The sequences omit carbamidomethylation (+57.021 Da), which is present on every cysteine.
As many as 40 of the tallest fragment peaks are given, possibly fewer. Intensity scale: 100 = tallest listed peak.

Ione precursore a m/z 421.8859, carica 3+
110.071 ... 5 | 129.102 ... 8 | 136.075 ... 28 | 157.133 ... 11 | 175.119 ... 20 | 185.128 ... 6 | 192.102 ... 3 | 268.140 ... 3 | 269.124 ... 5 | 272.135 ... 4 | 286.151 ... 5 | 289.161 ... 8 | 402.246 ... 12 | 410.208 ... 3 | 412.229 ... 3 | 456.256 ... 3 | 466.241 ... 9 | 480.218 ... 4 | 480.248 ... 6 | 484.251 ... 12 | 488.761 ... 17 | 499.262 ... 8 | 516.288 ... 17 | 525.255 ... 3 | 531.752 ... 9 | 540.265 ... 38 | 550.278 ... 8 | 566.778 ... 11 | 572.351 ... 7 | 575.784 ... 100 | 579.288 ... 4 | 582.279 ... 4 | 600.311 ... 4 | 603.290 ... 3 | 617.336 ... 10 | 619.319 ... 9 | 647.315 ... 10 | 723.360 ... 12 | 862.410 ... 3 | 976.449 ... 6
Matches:
1. ERPTYTNLNR | firm, 99%
Modifications: none; Formula: C53H86N18O18; Calculated mass: 1262.6367 Da; Precursor error: -0.7 ppm; Observed mass: 1262.636 Da
Fragment annotation: {"136.075": "immonium Y", "175.119": "y1", "268.140": "b2-H2O", "269.124": "b2-NH3", "272.135": "y2-NH3", "286.151": "b2", "289.161": "y2", "402.246": "y3", "456.256": "a4", "466.241": "b4-H2O", "484.251": "b4", "499.262": "y4-NH3", "516.288": "y4", "600.311": "y5-NH3", "617.336": "y5", "619.319": "a5", "647.315": "b5", "862.410": "b7"}

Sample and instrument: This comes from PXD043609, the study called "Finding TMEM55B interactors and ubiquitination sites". Taxon: Homo sapiens. Sample conditions: strain: U2OS; material: cells; genotype: overexpression of TMEM55B-GFP; extract: GFP immunoprecipitation, gel bands. The proteins underwent trypsin digestion. Acquisition details: instrument Orbitrap Fusion Lumos, fragmentation HCD.